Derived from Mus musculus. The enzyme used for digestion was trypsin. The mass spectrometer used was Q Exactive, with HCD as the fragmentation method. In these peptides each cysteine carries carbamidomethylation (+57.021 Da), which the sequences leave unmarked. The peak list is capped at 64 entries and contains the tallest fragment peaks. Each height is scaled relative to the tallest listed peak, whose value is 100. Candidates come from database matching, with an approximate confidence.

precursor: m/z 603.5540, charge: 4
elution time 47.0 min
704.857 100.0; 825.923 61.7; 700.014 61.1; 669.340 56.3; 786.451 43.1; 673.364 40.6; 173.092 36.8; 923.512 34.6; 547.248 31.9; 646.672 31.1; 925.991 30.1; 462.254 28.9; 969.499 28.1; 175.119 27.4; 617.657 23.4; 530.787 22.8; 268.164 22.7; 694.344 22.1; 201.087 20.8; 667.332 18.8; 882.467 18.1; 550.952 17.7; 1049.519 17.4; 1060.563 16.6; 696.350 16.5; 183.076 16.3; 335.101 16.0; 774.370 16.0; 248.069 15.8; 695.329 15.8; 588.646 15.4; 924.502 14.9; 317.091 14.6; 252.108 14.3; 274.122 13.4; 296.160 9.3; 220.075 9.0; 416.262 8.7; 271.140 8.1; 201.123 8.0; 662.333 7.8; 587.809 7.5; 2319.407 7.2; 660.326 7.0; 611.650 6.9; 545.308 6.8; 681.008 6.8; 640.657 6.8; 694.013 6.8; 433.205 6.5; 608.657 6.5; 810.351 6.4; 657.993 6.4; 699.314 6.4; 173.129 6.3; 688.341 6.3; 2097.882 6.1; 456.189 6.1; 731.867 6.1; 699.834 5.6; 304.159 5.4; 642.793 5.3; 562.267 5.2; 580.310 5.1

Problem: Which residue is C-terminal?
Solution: Arginine (R)

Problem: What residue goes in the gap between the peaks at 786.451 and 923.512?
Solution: The residue matching the gap of 137.061 is histidine (H), residue mass 137.059.

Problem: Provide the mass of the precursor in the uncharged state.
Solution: 2410.187 Da, which is the difference m/z − 1.00728 multiplied by 4.

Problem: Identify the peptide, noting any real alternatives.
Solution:
  EAICSSLK(gg)AYNHHIQELQR - 99%

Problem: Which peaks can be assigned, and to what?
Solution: 175.119 y1, 416.262 y3, 545.308 y4, 673.364 y5, 786.451 y6, 923.512 y7, 462.254 y7++, 1060.563 y8, 530.787 y8++, 587.809 y9++, 669.340 y10++, 704.857 y11++, 825.923 y12++, 550.952 y12+++, 882.467 y13++, 588.646 y13+++, 925.991 y14++, 617.657 y14+++, 969.499 y15++, 646.672 y15+++, 1049.519 y16++, 700.014 y16+++, 201.087 b2, 660.326 y10-H2O++, 696.350 y11-NH3++, 183.076 b2-H2O, 296.160 b3-H2O, 456.189 b4-H2O, 173.092 a2, 173.129 internal SL-CO, 201.123 internal SL, 220.075 internal CS-CO, 248.069 internal CS, 252.108 internal NH, 274.122 internal IC, 317.091 internal CSS-H2O, 335.101 internal CSS

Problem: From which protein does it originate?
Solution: Vacuolar protein sorting-associated protein 18 homolog (Vps18, Q8R307), residues 803 to 821.